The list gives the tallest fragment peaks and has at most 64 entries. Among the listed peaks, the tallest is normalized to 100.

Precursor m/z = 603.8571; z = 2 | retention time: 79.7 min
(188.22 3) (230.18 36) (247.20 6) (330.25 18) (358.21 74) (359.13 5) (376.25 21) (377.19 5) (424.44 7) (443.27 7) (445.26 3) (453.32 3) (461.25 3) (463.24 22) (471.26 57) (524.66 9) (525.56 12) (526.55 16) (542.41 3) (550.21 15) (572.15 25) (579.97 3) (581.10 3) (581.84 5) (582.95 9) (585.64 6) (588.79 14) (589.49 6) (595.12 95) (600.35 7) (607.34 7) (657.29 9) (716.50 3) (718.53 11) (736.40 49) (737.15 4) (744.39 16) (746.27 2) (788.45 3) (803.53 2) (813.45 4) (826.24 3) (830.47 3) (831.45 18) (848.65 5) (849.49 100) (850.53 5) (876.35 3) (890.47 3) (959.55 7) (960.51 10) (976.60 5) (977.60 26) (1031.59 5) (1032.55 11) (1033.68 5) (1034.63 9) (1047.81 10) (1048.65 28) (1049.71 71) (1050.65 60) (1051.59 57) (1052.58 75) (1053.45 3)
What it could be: {"(tmt)-QLEGSSK(tmt)": "99%"}
PTMs: a TMT 6/10/11-plex tag on the N-terminus and a TMT 6/10/11-plex tag on K7; Calculated monoisotopic mass: 1205.7021 Da; Precursor error: -2.1 ppm; From protein: 3-hydroxyanthranilate 3,4-dioxygenase (Haao, P46953); Residues: 232-238; Order not fixed by the main ion series: none
What each peak is:
(188.22 3)[unknown] (230.18 36)[unknown] (247.20 6)[unknown] (330.25 18)[a1] (358.21 74)[b1] (359.13 5)[b1 13C] (376.25 21)[y1] (377.19 5)[y1 13C] (424.44 7)[unknown] (443.27 7)[a2] (445.26 3)[y2-H2O] (453.32 3)[b2-H2O] (461.25 3)[unknown] (463.24 22)[y2] (471.26 57)[b2] (524.66 9)[unknown] (525.56 12)[unknown] (526.55 16)[unknown] (542.41 3)[unknown] (550.21 15)[y3] (572.15 25)[unknown] (579.97 3)[unknown] (581.10 3)[unknown] (581.84 5)[unknown] (582.95 9)[unknown] (585.64 6)[unknown] (588.79 14)[unknown] (589.49 6)[unknown] (595.12 95)[parent-H2O^2] (600.35 7)[b3] (607.34 7)[y4] (657.29 9)[b4] (716.50 3)[a5] (718.53 11)[unknown] (736.40 49)[y5] (737.15 4)[unknown] (744.39 16)[b5] (746.27 2)[unknown] (788.45 3)[unknown] (803.53 2)[unknown] (813.45 4)[b6-H2O] (826.24 3)[unknown] (830.47 3)[unknown] (831.45 18)[b6] (848.65 5)[unknown] (849.49 100)[y6] (850.53 5)[y6 13C] (876.35 3)[unknown] (890.47 3)[unknown] (959.55 7)[unknown] (960.51 10)[unknown] (976.60 5)[unknown] (977.60 26)[unknown] (1031.59 5)[unknown] (1032.55 11)[unknown] (1033.68 5)[unknown] (1034.63 9)[unknown] (1047.81 10)[unknown] (1048.65 28)[unknown] (1049.71 71)[unknown] (1050.65 60)[unknown] (1051.59 57)[unknown] (1052.58 75)[unknown] (1053.45 3)[unknown]

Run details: The material is from Rattus norvegicus. Sample details: strain: Han Wistar (RjHan:WI); time: 12 weeks on diet; diet: CDAA and CSAA animals mixed in one TMT plex. The sample was digested using trypsin. The measurements used Orbitrap Fusion Lumos as the mass spectrometer and CID for fragmentation. Fragment m/z values are accurate only to about 0.5.